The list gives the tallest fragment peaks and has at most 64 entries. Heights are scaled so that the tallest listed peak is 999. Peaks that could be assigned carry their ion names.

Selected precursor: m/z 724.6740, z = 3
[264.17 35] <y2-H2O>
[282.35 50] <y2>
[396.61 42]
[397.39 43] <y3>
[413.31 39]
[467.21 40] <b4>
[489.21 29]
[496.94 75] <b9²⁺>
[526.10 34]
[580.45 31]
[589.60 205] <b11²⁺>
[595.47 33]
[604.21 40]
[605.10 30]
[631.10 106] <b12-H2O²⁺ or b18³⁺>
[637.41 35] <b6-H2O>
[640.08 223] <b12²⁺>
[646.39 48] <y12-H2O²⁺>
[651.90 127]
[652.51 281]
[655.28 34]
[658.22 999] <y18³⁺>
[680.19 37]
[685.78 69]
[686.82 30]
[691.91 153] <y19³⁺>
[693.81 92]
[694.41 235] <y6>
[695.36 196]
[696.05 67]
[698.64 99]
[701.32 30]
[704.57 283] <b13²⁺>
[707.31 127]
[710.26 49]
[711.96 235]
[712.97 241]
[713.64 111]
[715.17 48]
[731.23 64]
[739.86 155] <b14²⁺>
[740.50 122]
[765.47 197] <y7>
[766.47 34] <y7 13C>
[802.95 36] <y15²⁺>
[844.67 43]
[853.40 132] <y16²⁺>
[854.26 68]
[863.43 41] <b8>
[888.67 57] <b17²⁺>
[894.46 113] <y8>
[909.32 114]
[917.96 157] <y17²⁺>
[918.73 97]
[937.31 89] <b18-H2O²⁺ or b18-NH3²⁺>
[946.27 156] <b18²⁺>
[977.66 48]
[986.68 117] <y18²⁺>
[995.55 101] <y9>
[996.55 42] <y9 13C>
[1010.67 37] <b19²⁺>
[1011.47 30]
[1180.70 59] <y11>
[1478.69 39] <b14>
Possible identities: {"VTHETSAHEGQTEAPSIDEK[+6.0201]": "near certain, 99%"}
Formula: C83[13C]6H140N26O37
Precursor mass error: -3.3 ppm
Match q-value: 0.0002
Residues the ladder does not order: S6-H8, G10-Q11, P15-I17

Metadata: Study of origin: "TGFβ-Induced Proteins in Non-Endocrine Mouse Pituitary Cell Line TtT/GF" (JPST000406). The sample is from Mus musculus. The sample: strain: TtT/GF; material: cultured cells; silac mix: vehicle (light) and TGFβ (heavy); fraction: fraction 4. Digestion was done with trypsin. For these measurements the instrument was LTQ Orbitrap. The fragment scans are low resolution (about ±0.5 m/z).